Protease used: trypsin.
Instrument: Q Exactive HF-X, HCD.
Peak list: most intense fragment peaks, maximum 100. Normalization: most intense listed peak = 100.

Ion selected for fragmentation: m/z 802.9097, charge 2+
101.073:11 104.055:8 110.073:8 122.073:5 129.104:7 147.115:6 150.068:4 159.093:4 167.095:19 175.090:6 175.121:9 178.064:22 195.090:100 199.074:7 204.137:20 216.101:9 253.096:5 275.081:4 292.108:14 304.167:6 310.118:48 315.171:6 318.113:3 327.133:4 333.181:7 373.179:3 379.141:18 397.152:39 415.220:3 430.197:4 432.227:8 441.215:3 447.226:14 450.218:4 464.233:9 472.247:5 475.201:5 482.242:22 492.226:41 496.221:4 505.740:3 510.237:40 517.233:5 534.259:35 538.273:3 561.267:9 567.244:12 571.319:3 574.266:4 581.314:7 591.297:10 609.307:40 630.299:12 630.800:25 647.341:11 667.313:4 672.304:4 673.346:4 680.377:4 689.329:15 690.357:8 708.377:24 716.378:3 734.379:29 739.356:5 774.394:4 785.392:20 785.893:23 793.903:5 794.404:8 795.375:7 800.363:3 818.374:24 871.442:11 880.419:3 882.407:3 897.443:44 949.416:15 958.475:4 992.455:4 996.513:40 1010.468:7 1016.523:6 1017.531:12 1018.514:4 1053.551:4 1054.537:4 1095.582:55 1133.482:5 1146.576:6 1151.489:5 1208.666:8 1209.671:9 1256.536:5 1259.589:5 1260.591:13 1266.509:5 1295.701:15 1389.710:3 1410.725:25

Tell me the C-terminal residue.
Lysine, written K.

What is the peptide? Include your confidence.
GHDSIVVYSISNEGK
Match confidence: very strong, 99%

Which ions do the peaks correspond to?
195.09 = b2; 1095.58 = y10; 310.12 = b3; 897.44 = y8; 492.23 = b5-H2O; 996.51 = y9; 609.31 = b6; 510.24 = b5; 397.15 = b4; 534.26 = y5; 734.38 = y7; 1410.73 = y13; 708.38 = b7; 482.24 = a5; 204.14 = y2; 167.10 = a2; 379.14 = b4-H2O; 1295.70 = y12; 447.23 = y4; 292.11 = b3-H2O; 647.34 = y6; 871.44 = b8; 591.30 = b6-H2O; 1209.67 = y11 isotope; 794.40 = p-NH3²⁺; 1208.67 = y11; 110.07 = imm H; 129.10 = y1-H2O; 333.18 = y3; 581.31 = a6; 315.17 = y3-H2O; 147.12 = y1; 793.90 = p-H2O²⁺; 253.10 = internal-HD; 517.23 = y5-NH3; 1053.55 = b10-H2O; 958.48 = b9; 774.39 = y14²⁺; 680.38 = a7; 430.20 = y4-NH3; 880.42 = y8-NH3
Apparently also in the isolation window: IGETHEGASQMDWM[+15.9949]EQEQER/3 at m/z 803.01, with 175.12 = y1; 304.17 = y2; 432.23 = y3; 538.27 = b5; 561.27 = y4; 667.31 = b6; 689.33 = y5; 795.38 = b8; 818.37 = y6; 882.41 = b9; 1010.47 = b10; 1151.49 = y8; 1256.54 = b12